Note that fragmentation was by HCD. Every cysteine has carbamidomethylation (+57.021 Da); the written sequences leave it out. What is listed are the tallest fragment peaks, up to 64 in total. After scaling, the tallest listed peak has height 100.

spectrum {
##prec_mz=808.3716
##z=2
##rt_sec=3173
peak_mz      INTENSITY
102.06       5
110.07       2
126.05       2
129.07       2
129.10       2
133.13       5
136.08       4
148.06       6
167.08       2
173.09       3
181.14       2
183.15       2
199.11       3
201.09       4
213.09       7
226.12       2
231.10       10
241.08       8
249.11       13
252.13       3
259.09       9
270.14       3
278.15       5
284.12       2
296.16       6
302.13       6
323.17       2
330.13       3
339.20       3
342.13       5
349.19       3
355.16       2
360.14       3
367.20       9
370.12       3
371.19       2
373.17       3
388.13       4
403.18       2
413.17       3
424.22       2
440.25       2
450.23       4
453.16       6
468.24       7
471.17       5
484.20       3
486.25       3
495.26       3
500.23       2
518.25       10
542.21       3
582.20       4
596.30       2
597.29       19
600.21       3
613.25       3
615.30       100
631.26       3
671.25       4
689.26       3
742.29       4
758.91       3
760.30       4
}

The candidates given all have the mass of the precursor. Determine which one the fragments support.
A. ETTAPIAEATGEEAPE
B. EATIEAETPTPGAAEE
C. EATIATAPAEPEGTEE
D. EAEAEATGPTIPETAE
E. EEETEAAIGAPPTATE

It is E, EEETEAAIGAPPTATE. Ion types: b and y; matched: 5 for A, 4 for B, 4 for C, 3 for D and 8 for E.

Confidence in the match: 0.99
Marked peaks: y1 +E at 148.06, y2 +T at 249.11, y5 +PTA at 518.25, y6 +P at 615.30, b2 +EE at 259.09, b3 +E at 388.13, b6 +TEA at 689.26, b7 +A at 760.30, y3-H2O at 302.13, y4-H2O at 403.18, y5-H2O at 500.23, y6-H2O at 597.29, b2-H2O at 241.08, b3-H2O at 370.12, b4-H2O at 471.17, b5-H2O at 600.21, b6-H2O at 671.25, b7-H2O at 742.29, a1 at 102.06, a2 at 231.10, a3 at 360.14, internal GA at 129.07, internal TA at 173.09, internal PT at 199.11, internal EA at 201.09, internal GAP at 226.12, internal PTA-H2O at 252.13, internal PTA at 270.14, internal PPT-H2O at 278.15, internal PPT at 296.16, internal GAPP at 323.17, internal IGAP at 339.20, internal APPT at 367.20, internal PTAT at 371.19, internal TEAA at 373.17, internal PPTAT at 468.24